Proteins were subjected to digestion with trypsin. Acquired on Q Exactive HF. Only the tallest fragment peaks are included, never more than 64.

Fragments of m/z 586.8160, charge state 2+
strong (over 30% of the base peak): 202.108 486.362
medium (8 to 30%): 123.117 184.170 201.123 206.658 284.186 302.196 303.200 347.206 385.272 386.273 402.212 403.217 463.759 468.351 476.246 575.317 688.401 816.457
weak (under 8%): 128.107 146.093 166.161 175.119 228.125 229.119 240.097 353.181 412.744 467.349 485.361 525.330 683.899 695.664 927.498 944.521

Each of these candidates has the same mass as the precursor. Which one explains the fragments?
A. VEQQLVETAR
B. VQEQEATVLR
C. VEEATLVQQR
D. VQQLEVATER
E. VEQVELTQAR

Option: A; peptide: VEQQLVETAR.

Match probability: 99%
Explained peaks: y(1) at 175.12, a(2) at 201.12, b(2) at 229.12, y(3) at 347.21, y(8)-H2O 2+ at 463.76, y(4) at 476.25, y(5) at 575.32, y(6) at 688.40, y(7) at 816.46, y(8)-NH3 at 927.50, y(8) at 944.52